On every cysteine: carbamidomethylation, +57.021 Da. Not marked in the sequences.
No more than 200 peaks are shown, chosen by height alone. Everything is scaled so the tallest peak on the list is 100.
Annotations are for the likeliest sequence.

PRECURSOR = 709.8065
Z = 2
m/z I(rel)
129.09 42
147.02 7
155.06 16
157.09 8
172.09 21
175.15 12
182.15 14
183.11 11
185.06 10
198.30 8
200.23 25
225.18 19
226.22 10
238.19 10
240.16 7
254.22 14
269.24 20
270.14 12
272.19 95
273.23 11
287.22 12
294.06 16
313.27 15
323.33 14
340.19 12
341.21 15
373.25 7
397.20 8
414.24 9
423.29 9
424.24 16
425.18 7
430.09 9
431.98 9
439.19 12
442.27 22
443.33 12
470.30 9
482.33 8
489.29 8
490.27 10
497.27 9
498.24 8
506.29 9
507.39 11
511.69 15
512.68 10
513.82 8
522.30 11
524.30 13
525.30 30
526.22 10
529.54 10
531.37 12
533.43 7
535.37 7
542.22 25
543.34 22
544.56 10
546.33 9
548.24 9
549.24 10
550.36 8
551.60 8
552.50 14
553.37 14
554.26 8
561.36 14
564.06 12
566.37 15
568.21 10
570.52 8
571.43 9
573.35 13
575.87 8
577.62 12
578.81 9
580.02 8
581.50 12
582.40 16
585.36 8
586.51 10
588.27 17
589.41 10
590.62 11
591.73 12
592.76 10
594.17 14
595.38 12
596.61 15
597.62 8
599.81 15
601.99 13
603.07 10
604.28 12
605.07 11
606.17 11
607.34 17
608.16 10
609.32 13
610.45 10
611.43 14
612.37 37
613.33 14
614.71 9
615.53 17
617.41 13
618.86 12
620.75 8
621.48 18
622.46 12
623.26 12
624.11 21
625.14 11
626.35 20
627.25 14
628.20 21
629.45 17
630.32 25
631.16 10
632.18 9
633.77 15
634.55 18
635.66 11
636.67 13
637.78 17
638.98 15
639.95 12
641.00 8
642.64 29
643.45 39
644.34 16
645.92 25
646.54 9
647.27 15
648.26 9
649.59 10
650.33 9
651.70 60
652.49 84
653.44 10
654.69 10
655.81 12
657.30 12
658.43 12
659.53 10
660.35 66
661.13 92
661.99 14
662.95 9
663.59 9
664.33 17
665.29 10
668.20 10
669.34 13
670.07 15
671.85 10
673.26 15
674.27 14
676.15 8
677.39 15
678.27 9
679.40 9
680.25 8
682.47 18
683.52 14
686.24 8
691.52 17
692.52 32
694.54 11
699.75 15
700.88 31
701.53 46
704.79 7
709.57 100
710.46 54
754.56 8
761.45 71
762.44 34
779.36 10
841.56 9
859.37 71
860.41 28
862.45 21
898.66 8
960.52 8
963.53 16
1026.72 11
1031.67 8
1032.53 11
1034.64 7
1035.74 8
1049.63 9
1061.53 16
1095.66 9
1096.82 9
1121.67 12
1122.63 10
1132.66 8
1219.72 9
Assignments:
175.15 → y1
272.19 → y2
439.19 → y3
568.21 → y4
859.37 → y7
960.52 → y8
1061.53 → y9
1132.66 → y10
200.23 → b2
287.22 → b3
657.30 → b7
470.30 → y4-H3PO4
607.34 → y5-H3PO4
664.33 → y6-H3PO4
761.45 → y7-H3PO4
862.45 → y8-H3PO4
1034.64 → y10-H3PO4
1121.67 → y11-H3PO4
182.15 → b2-H2O
269.24 → b3-H2O
340.19 → b4-H2O
442.27 → b5-NH3
525.30 → b11-H3PO4++
172.09 → a2
341.21 → b4-NH3 or y3-H3PO4
963.53 → y9-H3PO4 or b10-NH3
661.13 → p-H3PO4++
700.88 → p-H2O++
860.41 → y7 M+1
1122.63 → y11-H3PO4 M+1
Best hit: QASATTPGHES[+79.9663]PR [very high]
Mods: phosphorylation on S11 | Calculated monoisotopic mass: 1417.5987 Da | Mass error: -0.2 ppm | Share of listed intensity explained: 23% | Cleavages seen: 10 of 12 | Source protein: Protein bassoon (BSN, Q9UPA5) | Species: Homo sapiens | Measured neutral mass: 1417.598 Da | Residues whose order the peaks leave open: Q1-A2, G8-H9

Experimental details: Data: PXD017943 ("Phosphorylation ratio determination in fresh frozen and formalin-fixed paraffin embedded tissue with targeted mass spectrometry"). The sample under study is from Homo sapiens. Experimental condition: material: fresh frozen brain tissue; clinical group: normal brain. Measurements were performed with Orbitrap Fusion Lumos as the instrument. Fragment tolerance: 0.5 m/z.